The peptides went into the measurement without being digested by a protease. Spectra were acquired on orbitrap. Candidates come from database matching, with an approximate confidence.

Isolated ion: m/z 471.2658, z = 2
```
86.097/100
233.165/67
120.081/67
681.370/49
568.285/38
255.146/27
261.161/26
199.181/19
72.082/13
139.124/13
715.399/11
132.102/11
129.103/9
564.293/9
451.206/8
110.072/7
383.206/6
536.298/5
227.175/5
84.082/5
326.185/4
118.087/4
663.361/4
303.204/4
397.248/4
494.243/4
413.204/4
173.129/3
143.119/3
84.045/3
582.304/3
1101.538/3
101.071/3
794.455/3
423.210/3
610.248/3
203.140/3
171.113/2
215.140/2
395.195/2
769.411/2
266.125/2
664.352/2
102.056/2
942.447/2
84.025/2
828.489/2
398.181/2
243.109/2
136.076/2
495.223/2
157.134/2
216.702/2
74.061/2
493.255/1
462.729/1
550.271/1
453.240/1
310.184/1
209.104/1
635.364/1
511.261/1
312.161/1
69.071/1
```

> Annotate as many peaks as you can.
[(118.087, "y1 +V"), (255.146, "y2 +H"), (326.185, "y3 +A"), (383.206, "y4 +G"), (511.261, "y5 +Q"), (568.285, "y6 +G"), (681.370, "y7 +I"), (794.455, "y8 +L"), (261.161, "b2 +FL"), (494.243, "y5-NH3"), (233.165, "a2"), (143.119, "internal IG-CO"), (171.113, "internal IG"), (199.181, "internal LI-CO"), (209.104, "internal AH"), (227.175, "internal LI"), (243.109, "internal GQG"), (266.125, "internal GAH"), (72.082, "immonium V"), (84.045, "immonium Q-NH3"), (86.097, "immonium L/I"), (101.071, "immonium Q"), (110.072, "immonium H"), (120.081, "immonium F")]

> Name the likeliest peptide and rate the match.
FLIGQGAHV
Confidence: 0.99

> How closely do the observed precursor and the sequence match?
The m/z calculates to 471.2638, so the error is +4.2 ppm.

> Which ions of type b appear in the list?
b2.